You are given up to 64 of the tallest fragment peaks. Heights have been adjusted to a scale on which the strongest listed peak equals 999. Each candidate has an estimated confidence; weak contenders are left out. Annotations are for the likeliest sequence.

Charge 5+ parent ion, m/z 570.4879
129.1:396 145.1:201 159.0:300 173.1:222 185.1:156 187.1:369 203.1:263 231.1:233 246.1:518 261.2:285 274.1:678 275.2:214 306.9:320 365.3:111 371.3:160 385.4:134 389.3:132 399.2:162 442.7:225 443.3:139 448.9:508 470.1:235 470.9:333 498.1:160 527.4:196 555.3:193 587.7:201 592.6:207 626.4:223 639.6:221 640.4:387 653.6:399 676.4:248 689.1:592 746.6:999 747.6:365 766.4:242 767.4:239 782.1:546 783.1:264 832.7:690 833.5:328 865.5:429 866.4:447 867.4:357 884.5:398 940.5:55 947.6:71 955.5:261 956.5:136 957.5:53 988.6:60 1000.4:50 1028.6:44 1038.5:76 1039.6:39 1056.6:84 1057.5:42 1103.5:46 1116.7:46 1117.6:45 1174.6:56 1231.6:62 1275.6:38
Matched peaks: 129.1 (y(1)-H2O), 261.2 (y(2)), 371.3 (y(3)-H2O), 385.4 (b(6)^2), 389.3 (y(3)), 442.7 (b(7)^2), 498.1 (y(13)^3), 527.4 (b(4)), 555.3 (y(15)^3), 640.4 (b(5)), 653.6 (y(11)^2), 676.4 (y(6)), 689.1 (y(12)^2), 746.6 (y(13)^2), 782.1 (y(14)^2), 832.7 (y(15)^2), 866.4 (b(7)-H2O), 884.5 (b(7)), 947.6 (y(17)^2), 955.5 (b(8)), 956.5 (b(8) isotope), 1038.5 (b(9)-H2O), 1056.6 (b(9)), 1057.5 (b(9) isotope)
First choice: LQRELEDATETADAMNREVSSLKNK
How sure: 99%
Modified residues: none
Error: -0.0 ppm
From protein: Myosin-9 (Myh9, Q8VDD5)
Location: 1896-1920
Protein's organism: Mus musculus
Neutral mass: 2847.403 Da

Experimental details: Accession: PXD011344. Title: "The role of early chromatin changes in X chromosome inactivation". The biological material was derived from Mus musculus. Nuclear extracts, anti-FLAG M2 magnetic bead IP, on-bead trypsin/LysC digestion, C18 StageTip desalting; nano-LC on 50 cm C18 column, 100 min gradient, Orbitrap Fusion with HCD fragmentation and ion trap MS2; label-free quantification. Experimental condition: strain: TX1072 female embryonic stem cell line or derived clone; material: embryonic stem cell nuclear extract; extract: anti-FLAG immunoprecipitation, on-bead digest. Proteins were subjected to digestion with trypsin. Spectra from Orbitrap Fusion, fragmentation method HCD. The fragment scans are low resolution (about ±0.5 m/z).